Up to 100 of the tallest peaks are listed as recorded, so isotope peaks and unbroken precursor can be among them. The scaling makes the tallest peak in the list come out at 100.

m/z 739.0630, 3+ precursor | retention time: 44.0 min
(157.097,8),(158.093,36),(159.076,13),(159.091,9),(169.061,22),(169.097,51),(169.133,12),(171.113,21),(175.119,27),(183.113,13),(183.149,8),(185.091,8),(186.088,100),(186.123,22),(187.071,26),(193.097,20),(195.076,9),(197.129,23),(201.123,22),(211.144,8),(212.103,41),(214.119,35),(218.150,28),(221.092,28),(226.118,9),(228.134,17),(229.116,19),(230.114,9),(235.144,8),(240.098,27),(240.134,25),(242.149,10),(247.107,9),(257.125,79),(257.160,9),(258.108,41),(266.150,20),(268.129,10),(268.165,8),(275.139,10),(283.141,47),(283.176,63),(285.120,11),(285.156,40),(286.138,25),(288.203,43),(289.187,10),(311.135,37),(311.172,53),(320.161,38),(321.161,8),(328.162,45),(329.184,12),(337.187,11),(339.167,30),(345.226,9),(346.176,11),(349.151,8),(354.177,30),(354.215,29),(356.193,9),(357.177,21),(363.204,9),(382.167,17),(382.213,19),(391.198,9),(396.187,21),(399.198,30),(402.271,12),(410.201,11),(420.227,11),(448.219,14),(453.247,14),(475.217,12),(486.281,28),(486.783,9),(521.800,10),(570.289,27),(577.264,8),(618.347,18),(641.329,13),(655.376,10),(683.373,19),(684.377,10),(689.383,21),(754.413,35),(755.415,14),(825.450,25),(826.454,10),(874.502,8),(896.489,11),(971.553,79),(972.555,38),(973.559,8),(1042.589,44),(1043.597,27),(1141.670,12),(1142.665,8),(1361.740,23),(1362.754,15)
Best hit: AAANAVEGAVGYVAPK[+57.0215]ASELAAK
Conf.: fairly high
Alternative assignments: nothing close
Mods: carbamidomethylation on K16; Formula: C97H159N27O32; Theoretical neutral mass: 2214.1644 Da; Matched intensity: 45%; Observed mass: 2214.167 Da
Peak labels: 218.15 (y2+), 289.19 (y3+), 402.27 (y4+), 618.35 (y6+), 689.38 (y7+), 874.50 (y8+), 971.55 (y9+), 486.28 (y9++), 1042.59 (y10+), 521.80 (y10++), 1361.74 (y13+), 214.12 (b3+), 328.16 (b4+), 399.20 (b5+), 201.12 (y2-NH3+), 311.14 (b4-NH3+), 186.12 (a3+), 228.13 (internal GAV), 240.10 (internal EGA-H2O), 257.13 (internal AAN), 258.11 (internal EGA), 268.13 (internal VEG-H2O), 268.17 (internal VAP), 285.16 (internal NAV), 286.14 (internal VEG), 320.16 (internal VGY), 354.22 (internal APK[+57.0215]), 356.19 (internal ANAV), 357.18 (internal AVEG), 391.20 (internal AVGY), 570.29 (internal PK[+57.0215]ASE), 683.37 (internal PK[+57.0215]ASEL), 321.16 (internal VGY isotope), 486.78 (y9++ isotope), 684.38 (internal PK[+57.0215]ASEL isotope), 972.56 (y9+ isotope), 973.56 (y9+ 2nd isotope), 1043.60 (y10+ isotope), 1362.75 (y13+ isotope)

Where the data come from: Protein digestion was performed with trypsin. Dissociation method: HCD.